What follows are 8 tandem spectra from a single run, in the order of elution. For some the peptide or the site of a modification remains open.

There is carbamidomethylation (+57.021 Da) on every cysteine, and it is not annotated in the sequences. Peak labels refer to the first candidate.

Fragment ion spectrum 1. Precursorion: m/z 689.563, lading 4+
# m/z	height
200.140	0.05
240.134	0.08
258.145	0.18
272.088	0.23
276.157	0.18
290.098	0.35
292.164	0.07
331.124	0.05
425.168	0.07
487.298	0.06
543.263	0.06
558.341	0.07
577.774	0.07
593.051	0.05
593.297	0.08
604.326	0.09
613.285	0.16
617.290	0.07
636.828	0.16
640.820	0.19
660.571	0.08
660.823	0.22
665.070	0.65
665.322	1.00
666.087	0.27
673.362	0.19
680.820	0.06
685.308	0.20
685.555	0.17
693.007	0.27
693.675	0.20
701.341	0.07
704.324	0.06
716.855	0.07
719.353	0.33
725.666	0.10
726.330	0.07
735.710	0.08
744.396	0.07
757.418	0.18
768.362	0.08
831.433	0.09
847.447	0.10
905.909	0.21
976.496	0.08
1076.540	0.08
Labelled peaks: 258.145 -> y2-H2O, 272.088 -> b3-H2O, 276.157 -> y2, 290.098 -> b3, 292.164 -> int YK, 331.124 -> int DGSA, 543.263 -> b10++, 577.774 -> b11-H3PO4++, 604.326 -> y6, 613.285 -> b12-H3PO4++, 617.290 -> y23++++, 665.070 -> precursor-H3PO4++++, 665.322 -> precursor-H3PO4++++ isotope, 685.308 -> precursor-NH3++++, 685.555 -> precursor-NH3++++ isotope, 701.341 -> y7-H2O, 716.855 -> y14++, 719.353 -> y7, 725.666 -> y21+++, 768.362 -> y22+++, 847.447 -> y8, 905.909 -> b18-H3PO4++, 976.496 -> y9
Sequence: SSDYKGGRPHS(+79.97)APSSGQEKDGSALEK
Reliability: fair
Competing matches: SS(+79.97)DYKGGRPHSAPSSGQEKDGSALEK (speculative)

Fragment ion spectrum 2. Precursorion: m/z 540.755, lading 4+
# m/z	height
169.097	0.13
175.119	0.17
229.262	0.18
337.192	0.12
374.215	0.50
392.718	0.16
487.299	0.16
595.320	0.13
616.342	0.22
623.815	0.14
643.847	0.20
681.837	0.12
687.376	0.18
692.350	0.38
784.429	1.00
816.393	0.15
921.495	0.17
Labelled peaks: 169.097 -> int PA, 175.119 -> y1, 374.215 -> y3, 392.718 -> y7++, 487.299 -> y4, 616.342 -> y5, 623.815 -> y11++, 687.376 -> y6, 784.429 -> y7, 816.393 -> b7-H3PO4, 921.495 -> y8
Sequence: TNRLS(+79.97)FDSTHHPAELAQR
Reliability: tentative
Competing matches: T(+79.97)NRLSFDSTHHPAELAQR (speculative)

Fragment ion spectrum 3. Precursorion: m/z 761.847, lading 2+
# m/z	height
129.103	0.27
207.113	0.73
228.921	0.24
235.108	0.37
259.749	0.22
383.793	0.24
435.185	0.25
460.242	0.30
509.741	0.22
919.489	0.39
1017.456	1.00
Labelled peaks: 129.103 -> y1-H2O, 207.113 -> a2, 235.108 -> b2, 435.185 -> b4, 460.242 -> y4, 919.489 -> y9-H3PO4, 1017.456 -> y9
Sequence: SFEAAPPS(+79.97)PVPSEK
Reliability: good

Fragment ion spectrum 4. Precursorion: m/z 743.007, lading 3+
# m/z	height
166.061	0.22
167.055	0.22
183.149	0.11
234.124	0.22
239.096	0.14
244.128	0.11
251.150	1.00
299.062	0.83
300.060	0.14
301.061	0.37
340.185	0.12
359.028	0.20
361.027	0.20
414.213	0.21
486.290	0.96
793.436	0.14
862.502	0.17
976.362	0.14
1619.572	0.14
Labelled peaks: 244.128 -> int DK, 251.150 -> b2, 340.185 -> int PLE, 414.213 -> b3, 486.290 -> y4, 862.502 -> y8-H3PO4
Sequence: LHYEQTADKT(+79.97)PS(+79.97)PIPLEK
Reliability: tentative
Competing matches: LHYEQT(+79.97)ADKTPS(+79.97)PIPLEK (speculative)

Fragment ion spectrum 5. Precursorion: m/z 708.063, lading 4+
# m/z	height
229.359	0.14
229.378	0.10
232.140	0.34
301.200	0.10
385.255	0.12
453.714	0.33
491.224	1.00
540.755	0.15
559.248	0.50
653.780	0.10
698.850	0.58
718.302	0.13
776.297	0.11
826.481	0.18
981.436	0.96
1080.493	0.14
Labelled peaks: 232.140 -> y2, 453.714 -> b7++, 491.224 -> y9++, 540.755 -> y10++, 559.248 -> y5, 776.297 -> b12++, 981.436 -> y9
Sequence: IHQHFDQS(+79.97)SFDEVVVPTSHPDDGR
Reliability: tentative
Competing matches: IHQHFDQSS(+79.97)FDEVVVPTSHPDDGR (tentative)

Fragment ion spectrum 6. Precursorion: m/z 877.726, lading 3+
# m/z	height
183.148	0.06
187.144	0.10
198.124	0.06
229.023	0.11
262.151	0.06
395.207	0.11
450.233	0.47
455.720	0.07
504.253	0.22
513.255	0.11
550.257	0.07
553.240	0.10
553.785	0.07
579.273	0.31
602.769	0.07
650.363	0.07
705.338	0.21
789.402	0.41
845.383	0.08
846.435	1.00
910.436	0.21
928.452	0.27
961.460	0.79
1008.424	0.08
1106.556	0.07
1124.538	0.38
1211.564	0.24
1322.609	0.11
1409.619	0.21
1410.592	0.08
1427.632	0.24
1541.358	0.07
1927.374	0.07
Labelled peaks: 198.124 -> b2-H3PO4, 262.151 -> y2, 395.207 -> y7++, 450.233 -> y4, 455.720 -> b8-H3PO4++, 504.253 -> b9-H3PO4++, 553.240 -> b9++, 553.785 -> b10-H3PO4++, 579.273 -> y5, 602.769 -> b10++, 705.338 -> b13-H3PO4++, 789.402 -> y7, 846.435 -> y8, 910.436 -> b8-H3PO4, 961.460 -> y9, 1008.424 -> b8, 1106.556 -> b10-H3PO4, 1124.538 -> y10, 1211.564 -> y11, 1322.609 -> y12-H2O, 1409.619 -> y13-H2O, 1410.592 -> y13-NH3, 1427.632 -> y13
Sequence: KS(+79.97)PSHLDYPVSESYDGPLESTSR
Reliability: good
Competing matches: KSPS(+79.97)HLDYPVSESYDGPLESTSR (speculative)

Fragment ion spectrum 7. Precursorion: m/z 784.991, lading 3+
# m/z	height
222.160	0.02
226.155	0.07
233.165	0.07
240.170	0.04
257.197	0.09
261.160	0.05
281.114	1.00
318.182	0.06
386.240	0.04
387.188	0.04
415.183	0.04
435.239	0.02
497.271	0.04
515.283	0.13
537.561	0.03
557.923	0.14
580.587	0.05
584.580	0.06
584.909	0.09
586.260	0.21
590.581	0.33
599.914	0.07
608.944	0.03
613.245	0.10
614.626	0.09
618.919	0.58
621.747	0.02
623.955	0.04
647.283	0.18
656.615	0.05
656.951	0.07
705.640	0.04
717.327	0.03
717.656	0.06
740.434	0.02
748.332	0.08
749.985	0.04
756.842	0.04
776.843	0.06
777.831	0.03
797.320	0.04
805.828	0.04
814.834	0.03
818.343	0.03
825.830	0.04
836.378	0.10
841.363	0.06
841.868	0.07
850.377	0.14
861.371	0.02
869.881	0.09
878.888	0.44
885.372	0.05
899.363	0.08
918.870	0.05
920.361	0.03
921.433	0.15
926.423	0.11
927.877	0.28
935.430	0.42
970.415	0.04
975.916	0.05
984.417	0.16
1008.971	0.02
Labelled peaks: 748.332 -> y14-H3PO4++, 776.843 -> y15-H3PO4++, 797.320 -> y14++, 825.830 -> y15++, 841.363 -> b15++, 841.868 -> b15++ isotope, 861.371 -> b16-NH3++, 869.881 -> b16++, 926.423 -> b17++, 970.415 -> y18-H3PO4++
Sequence: (+42.01)-LCQVCGAEGPEPHFGGIS(+79.97)CR
Reliability: fair
Competing matches: AY(+79.97)ADSGRTFDDEFSTRFCK (speculative)

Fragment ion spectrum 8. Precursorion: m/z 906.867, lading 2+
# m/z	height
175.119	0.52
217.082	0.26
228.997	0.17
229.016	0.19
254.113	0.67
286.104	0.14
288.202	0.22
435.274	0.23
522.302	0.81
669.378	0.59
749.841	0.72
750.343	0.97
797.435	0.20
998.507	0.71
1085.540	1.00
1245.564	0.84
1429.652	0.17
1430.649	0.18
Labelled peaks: 175.119 -> y1, 217.082 -> b2, 286.104 -> b3-H3PO4, 288.202 -> y2, 435.274 -> y3, 522.302 -> y4, 669.378 -> y5, 749.841 -> y13-H3PO4++, 750.343 -> y13-H3PO4++ isotope, 797.435 -> y6, 998.507 -> y8, 1085.540 -> y9, 1245.564 -> y10, 1429.652 -> y12, 1430.649 -> y12 isotope
Sequence: SES(+79.97)PSCSSNQFSFLR
Reliability: firm

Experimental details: Sample origin: Caenorhabditis elegans. Recorded for this sample: material: whole animals, neuronal proteins labelled by TurboID; genotype: pan-neuronal pkc-1(A160E) gain of function; pan-neuronal TurboID; time: young adult; extract: streptavidin-enriched proteins, phosphopeptides. For digestion, trypsin was used. Tandem mass spectra were obtained on Q Exactive HF by means of HCD fragmentation.